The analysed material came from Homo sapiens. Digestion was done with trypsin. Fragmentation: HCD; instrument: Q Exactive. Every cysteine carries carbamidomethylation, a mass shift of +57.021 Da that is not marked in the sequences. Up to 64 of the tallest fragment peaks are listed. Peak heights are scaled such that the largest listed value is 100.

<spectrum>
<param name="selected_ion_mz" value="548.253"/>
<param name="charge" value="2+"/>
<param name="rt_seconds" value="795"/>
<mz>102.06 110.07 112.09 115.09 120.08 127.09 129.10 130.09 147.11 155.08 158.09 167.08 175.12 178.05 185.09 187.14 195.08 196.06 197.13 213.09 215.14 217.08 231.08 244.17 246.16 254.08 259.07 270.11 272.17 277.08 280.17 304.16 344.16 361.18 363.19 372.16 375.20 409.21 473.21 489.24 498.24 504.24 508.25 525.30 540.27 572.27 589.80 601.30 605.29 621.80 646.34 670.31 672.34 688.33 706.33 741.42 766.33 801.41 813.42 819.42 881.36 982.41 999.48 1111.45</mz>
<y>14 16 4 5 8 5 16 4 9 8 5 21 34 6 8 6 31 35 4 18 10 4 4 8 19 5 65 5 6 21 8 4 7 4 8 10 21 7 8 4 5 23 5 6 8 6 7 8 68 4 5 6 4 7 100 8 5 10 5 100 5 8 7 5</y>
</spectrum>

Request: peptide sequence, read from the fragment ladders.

The precursor appears at m/z 548.253 with charge 2+; its neutral mass is 1094.491 Da.

y ions read from the C-terminal end; the starting point is water plus a proton (19.018):
y1 175.12: +156.10 = R
y2 304.16: +129.04 = E
y3 375.20: +71.04 = A
y4 504.24: +129.04 = tentatively E
y5 605.29: +101.05 = T
y6 706.33: +101.04 = T
y7 819.42: +113.09 = L/I
Gap between the last y ion and the whole peptide (MH+): 276.08 = possibly E + M(+15.99) (order not shown)

So far the sequence reads {276.08}LTT{129.04}AER, with masses in place of the unread parts. Read L as L or I.

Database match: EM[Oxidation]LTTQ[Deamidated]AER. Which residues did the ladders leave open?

276.08 = EM[Oxidation] (calculated 276.078)
129.04 = Q[Deamidated] (calculated 129.043)
The whole peptide comes to 1094.491 Da, against 1094.491 measured.

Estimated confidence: confident
Assignments: y7 (819.42), y6 (706.33), y5 (605.29), b2-H2O (259.07), y1 (175.12), y4 (504.24), y3 (375.20), b2 (277.08), b2-CH4SO (213.09), a1 (102.06), LT internal (215.14), y7-H2O (801.41), b3-H2O (372.16), b4-H2O (473.21), y6-H2O (688.33), LT-CO internal (187.14), y1-NH3 (158.09), y2 (304.16), LT-H2O internal (197.13), imm(R-NH3) (112.09)